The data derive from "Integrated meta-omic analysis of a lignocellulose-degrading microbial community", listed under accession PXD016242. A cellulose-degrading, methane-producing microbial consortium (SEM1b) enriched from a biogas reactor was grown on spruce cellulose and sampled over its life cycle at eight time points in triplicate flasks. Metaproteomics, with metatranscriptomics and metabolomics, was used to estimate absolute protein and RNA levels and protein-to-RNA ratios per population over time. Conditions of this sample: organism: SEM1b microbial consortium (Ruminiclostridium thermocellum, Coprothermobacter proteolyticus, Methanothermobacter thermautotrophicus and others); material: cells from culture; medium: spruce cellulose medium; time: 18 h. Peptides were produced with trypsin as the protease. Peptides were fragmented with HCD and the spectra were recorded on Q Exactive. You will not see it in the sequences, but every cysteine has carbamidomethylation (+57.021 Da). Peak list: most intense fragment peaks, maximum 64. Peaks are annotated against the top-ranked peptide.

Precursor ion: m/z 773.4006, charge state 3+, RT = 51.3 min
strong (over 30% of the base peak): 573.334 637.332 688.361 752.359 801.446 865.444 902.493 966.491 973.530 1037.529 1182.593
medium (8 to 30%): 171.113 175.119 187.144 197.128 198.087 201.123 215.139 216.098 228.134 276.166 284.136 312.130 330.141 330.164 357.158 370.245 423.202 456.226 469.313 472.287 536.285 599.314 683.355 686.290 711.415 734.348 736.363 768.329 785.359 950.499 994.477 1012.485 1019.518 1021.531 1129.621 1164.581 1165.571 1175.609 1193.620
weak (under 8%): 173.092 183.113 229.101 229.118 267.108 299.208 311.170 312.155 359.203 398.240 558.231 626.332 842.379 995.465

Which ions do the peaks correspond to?
175.119: y(1) | 276.166: y(2) | 423.202: y(3) | 536.285: y(4) | 637.332: y(5) | 752.359: y(6) | 865.444: y(7) | 966.491: y(8) | 1037.529: y(9) | 1193.620: y(11) | 216.098: b(3) | 330.141: b(4) | 558.231: b(6) | 686.290: b(7) | 785.359: b(8) | 842.379: b(9) | 1012.485: b(11) | 1182.593: b(13) | 359.203: y(3)-CH4SO | 472.287: y(4)-CH4SO | 573.334: y(5)-CH4SO | 688.361: y(6)-CH4SO | 734.348: y(6)-H2O | 801.446: y(7)-CH4SO | 902.493: y(8)-CH4SO | 973.530: y(9)-CH4SO | 1019.518: y(9)-H2O | 1129.621: y(11)-CH4SO | 1175.609: y(11)-H2O | 198.087: b(3)-H2O | 312.130: b(4)-H2O | 768.329: b(8)-NH3 | 994.477: b(11)-H2O | 995.465: b(11)-NH3 | 1164.581: b(13)-H2O | 1165.571: b(13)-NH3 | 171.113: int GL | 173.092: int AT | 187.144: int TI-CO | 197.128: int TI-H2O | 201.123: int ID-CO | 215.139: int TI | 228.134: int QV | 229.101: int PM | 229.118: int ID | 312.155: int TID-H2O | 330.164: int TID | 357.158: int PMQ | 398.240: int QVGL | 456.226: int PMQV | 626.332: int PMQVGL

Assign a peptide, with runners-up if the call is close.
1. GGTNPMQVGLGLGVATIDTLM[Oxidation]TR, confident, 99%

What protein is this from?
Flagellar hook protein FlgE (Cthe_0474, A3DCN3, Acetivibrio thermocellus), residues 62 to 84.

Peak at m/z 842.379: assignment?
Ion: b(9). m/z: 842.379. Corresponds to the first 9 residues (GGTNPMQVG), charge 1+.